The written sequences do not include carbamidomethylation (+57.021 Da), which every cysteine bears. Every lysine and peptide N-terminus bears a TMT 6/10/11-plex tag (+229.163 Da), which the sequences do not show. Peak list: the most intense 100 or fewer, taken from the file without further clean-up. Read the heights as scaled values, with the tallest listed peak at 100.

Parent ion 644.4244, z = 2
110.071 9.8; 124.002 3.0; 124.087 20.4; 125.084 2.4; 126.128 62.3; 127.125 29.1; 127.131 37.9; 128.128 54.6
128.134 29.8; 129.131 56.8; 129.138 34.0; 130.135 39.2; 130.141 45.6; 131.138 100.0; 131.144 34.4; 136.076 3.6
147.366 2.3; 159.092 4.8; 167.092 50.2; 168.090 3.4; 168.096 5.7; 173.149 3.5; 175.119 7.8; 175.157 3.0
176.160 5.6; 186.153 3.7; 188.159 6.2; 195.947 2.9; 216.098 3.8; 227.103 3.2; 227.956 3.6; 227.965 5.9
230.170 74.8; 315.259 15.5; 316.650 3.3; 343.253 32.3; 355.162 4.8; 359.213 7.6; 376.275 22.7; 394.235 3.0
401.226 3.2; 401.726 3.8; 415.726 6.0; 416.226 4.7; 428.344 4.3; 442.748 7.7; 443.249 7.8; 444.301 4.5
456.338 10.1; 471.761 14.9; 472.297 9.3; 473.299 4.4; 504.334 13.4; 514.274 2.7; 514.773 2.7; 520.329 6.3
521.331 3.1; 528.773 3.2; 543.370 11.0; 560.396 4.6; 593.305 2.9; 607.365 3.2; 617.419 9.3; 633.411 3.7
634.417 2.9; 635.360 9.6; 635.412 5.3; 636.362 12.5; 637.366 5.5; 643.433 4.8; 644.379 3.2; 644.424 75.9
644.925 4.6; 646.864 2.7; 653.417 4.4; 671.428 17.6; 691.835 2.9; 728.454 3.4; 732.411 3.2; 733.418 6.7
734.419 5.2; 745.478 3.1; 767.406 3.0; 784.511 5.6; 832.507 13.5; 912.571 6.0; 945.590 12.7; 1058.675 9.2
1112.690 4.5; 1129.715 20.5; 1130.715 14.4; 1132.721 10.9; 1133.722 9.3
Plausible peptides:
- LISQLQK, near certain, 99%
Modifications: only the fixed ones; Elemental formula: C53[13C]8H108N12[15N]2O15; Monoisotopic mass: 1286.8328 Da; Explained intensity: 69%; Bonds covered: 6 of 6; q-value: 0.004; Order not shown by the fragments: none
Fragment assignments: 376.275 y1, 504.334 y2, 617.419 y3, 745.478 y4, 832.507 y5, 945.590 y6, 343.253 b1, 456.338 b2, 543.370 b3, 671.428 b4, 784.511 b5, 912.571 b6, 728.454 y4-17, 653.417 b4-18, 315.259 a1, 428.344 a2, 643.433 a4, 635.412 p-18^2, 644.424 p^2, 230.170 whole tag, 126.128 reporter, 127.125 reporter, 127.131 reporter, 128.128 reporter, 128.134 reporter, 129.131 reporter, 129.138 reporter, 130.135 reporter, 130.141 reporter, 131.138 reporter, 131.144 reporter, 644.925 p^2 M+1

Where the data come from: The sample under study is from Drosophila melanogaster. The sample: material: embryos; time: 18-24 h after egg laying; extract: anti-HA immunoprecipitation; mixed conditions: BRWD3-HA IP and Oregon-R control IP, 3 replicates each. The digesting enzyme was trypsin. Fragmentation: HCD; instrument: Orbitrap Fusion.